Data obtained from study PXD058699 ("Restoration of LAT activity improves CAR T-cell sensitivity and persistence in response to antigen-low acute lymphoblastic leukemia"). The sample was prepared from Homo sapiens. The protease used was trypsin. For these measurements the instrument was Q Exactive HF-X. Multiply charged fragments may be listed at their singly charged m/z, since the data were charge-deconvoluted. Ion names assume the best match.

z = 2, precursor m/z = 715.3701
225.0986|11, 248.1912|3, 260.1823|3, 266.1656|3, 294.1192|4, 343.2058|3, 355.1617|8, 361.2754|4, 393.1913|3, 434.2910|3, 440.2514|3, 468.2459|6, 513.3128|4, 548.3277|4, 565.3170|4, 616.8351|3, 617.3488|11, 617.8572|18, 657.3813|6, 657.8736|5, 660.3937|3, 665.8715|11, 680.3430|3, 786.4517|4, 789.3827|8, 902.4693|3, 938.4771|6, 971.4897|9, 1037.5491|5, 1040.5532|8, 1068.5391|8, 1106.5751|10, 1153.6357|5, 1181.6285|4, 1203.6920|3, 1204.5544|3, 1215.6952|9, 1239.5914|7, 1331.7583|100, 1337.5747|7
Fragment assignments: [(361.2754, "y3 +PIK(+4)"), (260.1823, "b2 +R(+6)P"), (789.3827, "b7"), (902.4693, "b8 +I"), (971.4897, "b9-H3PO4"), (1068.5391, "b10-H3PO4"), (1181.6285, "b11-H3PO4")]
ID: R(+6)PESPSEIS(ph)PIK(+4) - probable
Matched intensity: 12%
Cleavages seen: 4 of 11
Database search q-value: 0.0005
Source protein: Wings apart-like protein homolog (WAPL, Q7Z5K2)
Residues: 218-229
Neutral mass: 1428.726 Da